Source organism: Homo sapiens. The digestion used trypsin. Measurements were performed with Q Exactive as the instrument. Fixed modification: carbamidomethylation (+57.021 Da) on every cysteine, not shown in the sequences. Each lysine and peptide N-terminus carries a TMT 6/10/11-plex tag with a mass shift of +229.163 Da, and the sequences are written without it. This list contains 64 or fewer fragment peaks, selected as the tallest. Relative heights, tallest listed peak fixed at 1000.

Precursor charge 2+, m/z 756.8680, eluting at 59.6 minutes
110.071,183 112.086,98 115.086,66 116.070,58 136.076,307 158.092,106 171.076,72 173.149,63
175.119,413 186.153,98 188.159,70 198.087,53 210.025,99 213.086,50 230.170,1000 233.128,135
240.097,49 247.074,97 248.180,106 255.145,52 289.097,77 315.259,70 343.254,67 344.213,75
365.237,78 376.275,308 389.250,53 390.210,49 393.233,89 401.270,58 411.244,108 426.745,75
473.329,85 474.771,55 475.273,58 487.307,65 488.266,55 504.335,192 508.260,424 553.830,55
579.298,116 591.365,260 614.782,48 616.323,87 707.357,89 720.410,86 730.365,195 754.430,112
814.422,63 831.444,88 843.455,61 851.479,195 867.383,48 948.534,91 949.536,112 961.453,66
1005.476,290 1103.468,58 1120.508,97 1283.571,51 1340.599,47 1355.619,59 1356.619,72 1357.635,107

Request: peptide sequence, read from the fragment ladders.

Since the precursor at m/z 756.8680 has charge 2+, its neutral mass is 1511.721 Da.

Reading the y ions from the C-terminus, with water plus a proton (19.018) as the start:
y1 175.119: +156.101 = R
y3 389.250: +214.131 = possibly L/I + T (order not shown)
y(n) 1005.476: +616.226 = an open gap
y(n) 1120.508: +115.032 = perhaps D
From the last y ion to the whole peptide (MH+): 392.22 = Y with the terminal +229.16

Reading from the N-terminal end, the b series starts at a proton (1.007):
b1 393.233: +392.226 = Y with the terminal +229.16
b2 508.260: +115.027 = perhaps D
b3 579.298: +71.038 = A
b4 707.357: +128.059 = Q
b5 867.383: +160.026 = C(+57.02)

Given the precursor mass, the b ion at 867.383 and the y ion at 389.250 break bonds that are 257.10 apart: possibly A + W, or C(+57.02) + P, or E + Q (order not shown)

That gives Y[115.027 Da]AQC[257.10 Da][214.131 Da]R; these steps do not settle the rest.

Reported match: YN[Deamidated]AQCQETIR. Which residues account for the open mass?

Gap 115.027 -> N[Deamidated] (115.027)
Gap 257.10 -> QE (257.101)
Gap 214.131 -> TI (214.132)
Total: 1511.724 Da calculated, 1511.721 Da from the precursor.

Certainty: 0.99
What each peak is: imm R-NH3 = 112.086, imm Y = 136.076, y1-NH3 = 158.092, y1 = 175.119, intact tag = 230.170, a1 = 365.237, y3 = 389.250, b1 = 393.233, b2 = 508.260, b3 = 579.298, b4 = 707.357, b5 = 867.383, y8 = 1005.476, y9-NH3 = 1103.468, y9 = 1120.508